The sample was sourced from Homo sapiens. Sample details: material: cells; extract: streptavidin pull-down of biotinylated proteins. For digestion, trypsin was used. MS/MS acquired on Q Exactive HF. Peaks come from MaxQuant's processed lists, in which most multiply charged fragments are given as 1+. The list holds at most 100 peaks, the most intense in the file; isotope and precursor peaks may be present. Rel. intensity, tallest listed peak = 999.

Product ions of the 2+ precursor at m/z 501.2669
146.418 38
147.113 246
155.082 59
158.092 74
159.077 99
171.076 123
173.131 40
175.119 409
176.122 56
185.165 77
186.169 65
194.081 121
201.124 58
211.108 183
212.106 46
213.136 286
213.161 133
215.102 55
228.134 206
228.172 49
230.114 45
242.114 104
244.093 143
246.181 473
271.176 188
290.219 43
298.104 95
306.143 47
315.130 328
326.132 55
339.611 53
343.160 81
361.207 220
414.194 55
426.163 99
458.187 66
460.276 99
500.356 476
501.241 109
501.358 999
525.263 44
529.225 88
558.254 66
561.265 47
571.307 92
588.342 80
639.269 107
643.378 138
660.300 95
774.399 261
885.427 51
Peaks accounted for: 147.113 y1 +K, 246.181 y2 +V, 361.207 y3 +D, 460.276 y4 +V, 774.399 y7 +ADQ, 228.134 b2 +VQ, 414.194 b4 +AD, 228.172 y2-H2O, 571.307 y5-NH3, 885.427 y8-NH3, 211.108 b2-NH3, 271.176 a3, 315.130 int(QAD), 343.160 int(DQV), 458.187 int(DQVD)
Likeliest peptide: VQADQVDVK - 0.99
Mods: none
Chemical formula: C42H72N12O16
Calculated mass: 1000.5189 Da
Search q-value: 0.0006
From protein: Protein AHNAK2 (AHNAK2, Q8IVF2)